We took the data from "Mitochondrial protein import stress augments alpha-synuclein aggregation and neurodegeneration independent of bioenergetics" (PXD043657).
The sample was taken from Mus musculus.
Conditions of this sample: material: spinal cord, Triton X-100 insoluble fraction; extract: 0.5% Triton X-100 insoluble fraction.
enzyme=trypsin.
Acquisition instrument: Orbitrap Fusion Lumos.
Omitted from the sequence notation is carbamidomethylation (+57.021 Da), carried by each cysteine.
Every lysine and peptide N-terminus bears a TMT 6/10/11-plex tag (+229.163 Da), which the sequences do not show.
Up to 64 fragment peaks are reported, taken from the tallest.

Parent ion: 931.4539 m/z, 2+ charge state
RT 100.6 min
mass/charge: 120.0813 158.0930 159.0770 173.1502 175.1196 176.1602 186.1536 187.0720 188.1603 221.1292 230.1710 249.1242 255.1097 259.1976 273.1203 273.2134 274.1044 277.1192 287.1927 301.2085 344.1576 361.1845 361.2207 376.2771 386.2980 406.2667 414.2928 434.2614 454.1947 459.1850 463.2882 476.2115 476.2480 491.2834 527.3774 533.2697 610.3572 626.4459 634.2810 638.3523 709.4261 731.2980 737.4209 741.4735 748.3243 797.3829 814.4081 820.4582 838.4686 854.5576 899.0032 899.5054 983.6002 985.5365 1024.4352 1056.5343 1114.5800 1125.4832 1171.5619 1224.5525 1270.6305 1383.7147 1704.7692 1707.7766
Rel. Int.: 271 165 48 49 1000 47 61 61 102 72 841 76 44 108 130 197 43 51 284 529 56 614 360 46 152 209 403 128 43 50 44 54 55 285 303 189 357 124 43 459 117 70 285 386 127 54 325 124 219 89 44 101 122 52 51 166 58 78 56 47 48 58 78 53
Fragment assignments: 120.0813 is immonium F, 158.0930 is y1-17, 159.0770 is int SA, 175.1196 is y1, 187.0720 is int AD, 221.1292 is int TF-28, 230.1710 is tag ion, 249.1242 is int TF, 259.1976 is a1, 273.1203 is y2-17, 274.1044 is int SAD, 277.1192 is int FE, 287.1927 is b1, 344.1576 is y3-17, 361.1845 is y3, 406.2667 is a2, 434.2614 is b2, 459.1850 is y4-17, 463.2882 is a3, 476.2115 is y4, 491.2834 is b3, 610.3572 is a4, 634.2810 is y6, 638.3523 is b4, 709.4261 is a5, 731.2980 is y7-17, 737.4209 is b5, 748.3243 is y7, 820.4582 is b6-18, 838.4686 is b6, 985.5365 is b7, 1024.4352 is y9, 1114.5800 is b8, 1125.4832 is y10, 1224.5525 is y11
Plausible peptides: {"GFGFVTFENSADADR": "99%"}
Modified residues: only the fixed ones | Formula: C80[13C]4H121N20[15N]O27 | Share of listed intensity explained: 61% | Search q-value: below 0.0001 | Stretches of unproven order: S10-A11, A13-D14
Likely also present: AILVDLEPGTM(+15.99)DSVR (2+, m/z 931.00): 361.2207 is y3, 414.2928 is b2, 476.2480 is y4, 527.3774 is b3, 626.4459 is b4, 741.4735 is b5, 854.5576 is b6, 983.6002 is b7